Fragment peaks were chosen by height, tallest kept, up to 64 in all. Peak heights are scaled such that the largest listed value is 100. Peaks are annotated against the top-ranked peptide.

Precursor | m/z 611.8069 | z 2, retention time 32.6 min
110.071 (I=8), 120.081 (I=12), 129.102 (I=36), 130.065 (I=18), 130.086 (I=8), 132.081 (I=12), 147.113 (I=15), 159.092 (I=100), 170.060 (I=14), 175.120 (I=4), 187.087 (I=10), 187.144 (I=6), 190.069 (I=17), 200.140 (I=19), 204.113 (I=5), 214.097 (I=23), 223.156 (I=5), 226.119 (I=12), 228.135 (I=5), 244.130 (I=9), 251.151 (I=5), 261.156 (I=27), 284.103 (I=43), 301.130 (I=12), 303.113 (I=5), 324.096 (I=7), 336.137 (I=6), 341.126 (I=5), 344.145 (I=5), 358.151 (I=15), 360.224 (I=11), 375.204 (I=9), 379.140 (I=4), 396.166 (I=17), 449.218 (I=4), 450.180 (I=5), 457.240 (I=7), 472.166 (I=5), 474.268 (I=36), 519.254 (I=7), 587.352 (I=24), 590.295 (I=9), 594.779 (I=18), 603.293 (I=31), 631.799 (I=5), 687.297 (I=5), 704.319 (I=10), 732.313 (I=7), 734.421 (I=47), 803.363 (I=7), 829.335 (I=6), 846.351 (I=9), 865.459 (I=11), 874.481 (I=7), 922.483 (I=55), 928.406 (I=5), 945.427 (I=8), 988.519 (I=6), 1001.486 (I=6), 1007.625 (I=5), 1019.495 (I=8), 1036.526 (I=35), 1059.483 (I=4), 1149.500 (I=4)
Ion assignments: 147.113 (y1), 261.156 (y2), 360.224 (y3), 474.268 (y4), 587.352 (y5), 734.421 (y6), 865.459 (y7), 922.483 (y8), 1036.526 (y9), 301.130 (b2), 358.151 (b3), 129.102 (y1-H2O), 130.086 (y1-NH3), 244.130 (y2-NH3), 457.240 (y4-NH3), 1019.495 (y9-NH3), 284.103 (b2-NH3), 341.126 (b3-NH3), 472.166 (b4-NH3), 732.313 (b6-NH3), 945.427 (b8-NH3), 1059.483 (b9-NH3), 603.293 (precursor-NH3²⁺), 200.140 (internal-IN-CO), 228.135 (internal-IN), 303.113 (internal-NGM), 336.137 (internal-GMF), 375.204 (internal-FIN), 450.180 (internal-NGMF), 120.081 (Imm-F), 159.092 (Imm-W)
Assignment: WNGMFINVNK (99%)
Formula: C56H83N15O14S; Theoretical neutral mass: 1221.5965 Da; Intensity explained: 69%; Bonds covered: 9 of 9; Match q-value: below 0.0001; Taxon: Cellulophaga lytica; Measured neutral mass: 1221.599 Da; Residues whose order the peaks leave open: none

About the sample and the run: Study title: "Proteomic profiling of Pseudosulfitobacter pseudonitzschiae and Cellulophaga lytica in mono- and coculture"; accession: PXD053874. Species listed for the study: Cellulophaga lytica and Pseudosulfitobacter pseudonitzschiae. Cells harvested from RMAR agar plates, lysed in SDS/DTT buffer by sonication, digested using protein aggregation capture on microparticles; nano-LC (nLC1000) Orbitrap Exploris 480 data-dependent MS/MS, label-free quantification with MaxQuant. The proteins underwent trypsin digestion. Run on Orbitrap Exploris 480, fragmented with HCD.